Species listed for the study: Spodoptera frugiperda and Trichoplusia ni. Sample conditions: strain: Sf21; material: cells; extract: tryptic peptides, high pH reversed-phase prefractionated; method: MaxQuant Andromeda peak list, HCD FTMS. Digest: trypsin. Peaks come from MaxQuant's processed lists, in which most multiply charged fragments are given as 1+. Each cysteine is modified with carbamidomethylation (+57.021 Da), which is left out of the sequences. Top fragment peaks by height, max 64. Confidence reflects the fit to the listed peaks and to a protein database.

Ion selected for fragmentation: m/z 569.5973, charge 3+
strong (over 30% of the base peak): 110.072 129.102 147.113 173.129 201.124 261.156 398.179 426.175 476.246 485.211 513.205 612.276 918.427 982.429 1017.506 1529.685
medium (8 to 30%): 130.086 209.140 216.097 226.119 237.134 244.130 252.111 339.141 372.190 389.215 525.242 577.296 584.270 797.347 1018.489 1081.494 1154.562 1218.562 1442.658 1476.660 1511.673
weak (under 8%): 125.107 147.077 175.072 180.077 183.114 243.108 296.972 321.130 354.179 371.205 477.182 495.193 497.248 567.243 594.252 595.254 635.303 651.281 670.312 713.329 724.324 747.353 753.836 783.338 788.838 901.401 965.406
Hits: {"ISSSNHVGNSM(ox)TSQNK": 0.99}
Bond coverage: 11 of 15
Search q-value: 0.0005
From protein: RNA helicase (LOC118281599, A0A2H1W8U6)
Residues: 7-22
Organism: Spodoptera frugiperda
Annotated peaks:
110.072	immonium H
129.102	y1-H2O
130.086	y1-NH3
147.077	int. SS-CO
147.113	y1
173.129	a2
175.072	int. SS
183.114	b2-H2O
201.124	b2
209.140	int. HV-CO
216.097	int. SQ
237.134	int. HV
243.108	int. QN
244.130	y2-NH3
252.111	int. NH
261.156	y2
321.130	int. SNH-H2O
339.141	int. SNH
354.179	b7-H2O^2
371.205	y3-H2O
372.190	y3-NH3
389.215	y3
426.175	int. SSNH
476.246	y4
577.296	y5
651.281	b13-NH3^2
724.324	y6
753.836	y14^2
788.838	y15-NH3^2
797.347	y15^2
918.427	y9-CH4SO
965.406	y9-NH3
982.429	y9
1081.494	y10
1154.562	y11-CH4SO
1218.562	y11
1442.658	y14-CH4SO
1529.685	y15-CH4SO